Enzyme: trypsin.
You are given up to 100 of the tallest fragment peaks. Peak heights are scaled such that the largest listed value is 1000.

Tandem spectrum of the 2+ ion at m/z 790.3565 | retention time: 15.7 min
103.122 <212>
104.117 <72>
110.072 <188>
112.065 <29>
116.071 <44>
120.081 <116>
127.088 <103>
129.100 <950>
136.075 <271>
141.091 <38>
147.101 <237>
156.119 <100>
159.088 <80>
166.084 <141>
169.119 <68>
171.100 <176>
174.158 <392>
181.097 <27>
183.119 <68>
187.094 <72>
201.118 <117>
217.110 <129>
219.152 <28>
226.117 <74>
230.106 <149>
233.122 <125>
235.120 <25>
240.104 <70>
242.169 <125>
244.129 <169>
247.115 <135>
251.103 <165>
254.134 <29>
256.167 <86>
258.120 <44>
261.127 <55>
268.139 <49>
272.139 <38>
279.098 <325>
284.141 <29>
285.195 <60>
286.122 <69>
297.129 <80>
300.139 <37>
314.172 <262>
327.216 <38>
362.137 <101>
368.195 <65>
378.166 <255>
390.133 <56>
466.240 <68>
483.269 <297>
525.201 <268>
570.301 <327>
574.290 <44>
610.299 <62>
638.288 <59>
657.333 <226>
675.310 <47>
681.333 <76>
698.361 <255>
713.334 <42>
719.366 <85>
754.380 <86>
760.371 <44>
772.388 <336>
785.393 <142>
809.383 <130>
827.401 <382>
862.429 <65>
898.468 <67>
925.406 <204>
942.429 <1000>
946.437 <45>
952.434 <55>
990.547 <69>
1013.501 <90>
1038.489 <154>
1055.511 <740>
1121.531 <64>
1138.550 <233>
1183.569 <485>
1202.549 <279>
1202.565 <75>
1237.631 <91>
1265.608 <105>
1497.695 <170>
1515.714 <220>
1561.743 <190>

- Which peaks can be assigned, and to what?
  * 136.08 = immonium Y
* 251.10 = a(2)
* 279.10 = b(2)
* 362.14 = internal-DVM(+15.99)
* 378.17 = b(3)
* 466.24 = y(4)-NH3
* 483.27 = y(4)
* 525.20 = b(4)
* 570.30 = y(5)
* 574.29 = b(5)-CH4SO
* 638.29 = b(5)
* 681.33 = y(6)-NH3
* 698.36 = y(6)
* 809.38 = y(7)-H2O
* 827.40 = y(7)
* 925.41 = y(8)-NH3
* 942.43 = y(8)
* 1038.49 = y(9)-NH3
* 1055.51 = y(9)
* 1138.55 = y(10)-CH4SO
* 1202.55 = y(10)

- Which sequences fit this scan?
  * YDVM(+15.99)IDEQSPRPN (confident, 99%)